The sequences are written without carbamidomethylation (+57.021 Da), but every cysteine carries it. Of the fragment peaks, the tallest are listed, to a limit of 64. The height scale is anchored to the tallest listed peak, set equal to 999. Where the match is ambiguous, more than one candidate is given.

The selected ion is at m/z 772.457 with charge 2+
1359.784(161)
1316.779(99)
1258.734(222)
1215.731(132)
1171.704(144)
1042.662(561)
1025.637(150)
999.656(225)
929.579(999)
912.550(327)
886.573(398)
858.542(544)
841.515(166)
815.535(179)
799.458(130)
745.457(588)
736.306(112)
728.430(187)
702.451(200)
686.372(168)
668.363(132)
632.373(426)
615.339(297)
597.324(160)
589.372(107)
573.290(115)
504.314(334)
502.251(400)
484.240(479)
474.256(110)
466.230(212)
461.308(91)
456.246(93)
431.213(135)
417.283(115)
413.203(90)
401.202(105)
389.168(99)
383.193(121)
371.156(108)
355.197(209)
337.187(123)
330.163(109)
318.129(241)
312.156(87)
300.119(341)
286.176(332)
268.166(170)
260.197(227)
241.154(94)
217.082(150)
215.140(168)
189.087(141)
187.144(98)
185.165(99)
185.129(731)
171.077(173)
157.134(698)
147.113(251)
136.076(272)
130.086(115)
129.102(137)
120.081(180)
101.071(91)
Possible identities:
1) ALTSEIALLQSR(cit)LK - possible
2) ALTSEIALLQ(deam)SRLK - possible
Positional isomers that this scan does not fully resolve.
From protein: Dolichyl-diphosphooligosaccharide--protein glycosyltransferase subunit 1 (RPN1, P04843)
Organism: Homo sapiens
Annotation (top candidate): y1 = 147.113; y2 = 260.197; y3 = 417.283; y4 = 504.314; y5 = 632.373; y6 = 745.457; y7 = 858.542; y8 = 929.579; y9 = 1042.662; y10 = 1171.704; y11 = 1258.734; y12 = 1359.784; b2 = 185.129; b3 = 286.176; b5 = 502.251; b6 = 615.339; b7 = 686.372; b8 = 799.458; y1-H2O = 129.102; y1-NH3 = 130.086; y6-NH3 = 728.430; y7-NH3 = 841.515; y9-NH3 = 1025.637; b3-H2O = 268.166; b4-H2O = 355.197; b5-H2O = 484.240; b6-H2O = 597.324; b7-H2O = 668.363; a2 = 157.134; a5 = 474.256; int. TS-H2O = 171.077; int. LT-CO = 187.144; int. TS = 189.087; int. LT = 215.140; int. SE = 217.082; int. TSE-H2O = 300.119; int. TSE = 318.129; int. SEIA = 401.202; int. LTSE = 431.213; Q immonium = 101.071

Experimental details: The sample was prepared from Homo sapiens. Recorded for this sample: material: saliva; clinical group: healthy; fraction: 1. Protease for the digest: trypsin. Fragmentation was carried out by HCD.